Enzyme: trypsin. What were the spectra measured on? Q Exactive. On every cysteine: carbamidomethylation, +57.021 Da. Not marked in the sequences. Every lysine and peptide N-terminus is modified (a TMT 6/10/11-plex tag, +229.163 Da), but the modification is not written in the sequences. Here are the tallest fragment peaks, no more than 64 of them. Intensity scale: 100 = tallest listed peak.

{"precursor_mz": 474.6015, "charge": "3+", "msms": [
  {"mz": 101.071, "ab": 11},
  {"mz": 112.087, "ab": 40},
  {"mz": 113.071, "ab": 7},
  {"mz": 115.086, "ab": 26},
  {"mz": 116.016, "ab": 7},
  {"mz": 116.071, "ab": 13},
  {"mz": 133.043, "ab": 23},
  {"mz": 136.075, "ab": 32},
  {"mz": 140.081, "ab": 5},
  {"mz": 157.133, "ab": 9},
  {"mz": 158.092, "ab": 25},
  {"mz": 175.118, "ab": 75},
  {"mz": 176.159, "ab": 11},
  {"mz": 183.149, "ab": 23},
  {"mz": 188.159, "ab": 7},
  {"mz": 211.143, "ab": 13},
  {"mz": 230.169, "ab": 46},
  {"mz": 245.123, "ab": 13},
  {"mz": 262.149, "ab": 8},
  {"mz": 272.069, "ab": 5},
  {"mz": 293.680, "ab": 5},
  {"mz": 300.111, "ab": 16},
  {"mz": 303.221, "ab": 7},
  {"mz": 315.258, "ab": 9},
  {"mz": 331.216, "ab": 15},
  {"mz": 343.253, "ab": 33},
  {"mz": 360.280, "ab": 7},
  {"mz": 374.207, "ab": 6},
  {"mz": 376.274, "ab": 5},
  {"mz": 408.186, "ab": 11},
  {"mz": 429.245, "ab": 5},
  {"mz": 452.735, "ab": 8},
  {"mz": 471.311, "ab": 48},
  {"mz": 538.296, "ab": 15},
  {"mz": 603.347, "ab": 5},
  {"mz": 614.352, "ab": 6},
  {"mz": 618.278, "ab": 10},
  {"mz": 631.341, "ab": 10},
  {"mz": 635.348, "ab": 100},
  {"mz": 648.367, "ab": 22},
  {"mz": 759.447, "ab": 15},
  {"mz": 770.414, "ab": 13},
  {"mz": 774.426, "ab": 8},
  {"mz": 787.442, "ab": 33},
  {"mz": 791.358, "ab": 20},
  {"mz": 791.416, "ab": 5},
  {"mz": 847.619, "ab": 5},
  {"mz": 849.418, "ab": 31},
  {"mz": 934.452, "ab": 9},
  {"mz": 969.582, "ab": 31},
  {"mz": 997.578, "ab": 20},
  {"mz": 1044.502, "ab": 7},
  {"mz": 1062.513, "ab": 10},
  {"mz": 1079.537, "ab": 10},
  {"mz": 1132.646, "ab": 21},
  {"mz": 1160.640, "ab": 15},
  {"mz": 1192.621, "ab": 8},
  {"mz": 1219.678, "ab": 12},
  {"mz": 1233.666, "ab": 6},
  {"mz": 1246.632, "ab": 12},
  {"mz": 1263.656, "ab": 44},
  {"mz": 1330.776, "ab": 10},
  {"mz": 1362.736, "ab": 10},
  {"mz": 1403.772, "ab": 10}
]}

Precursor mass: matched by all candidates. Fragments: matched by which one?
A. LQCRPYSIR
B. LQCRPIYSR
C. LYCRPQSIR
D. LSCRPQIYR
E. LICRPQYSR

Best fit: B

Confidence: very strong, 99%
Matched peaks: y1 +R = 175.118, y2 +S = 262.149, y4 +IY = 538.296, y5 +P = 635.348, y8 +QCR = 1079.537, b1 +L = 343.253, b2 +Q = 471.311, b3 +C = 631.341, b4 +R = 787.442, b6 +PI = 997.578, b7 +Y = 1160.640, y1-NH3 = 158.092, y2-NH3 = 245.123, y3-NH3 = 408.186, y6-NH3 = 774.426, y7-NH3 = 934.452, y8-NH3 = 1062.513, b4-NH3 = 770.414, a1 = 315.258, a3 = 603.347, a4 = 759.447, a6 = 969.582, a7 = 1132.646, internal PI-CO = 183.149, internal PI = 211.143, internal PIY = 374.207, immonium Q = 101.071, immonium R-NH3 = 112.087, immonium C(cam) = 133.043, immonium Y = 136.075, intact tag = 230.169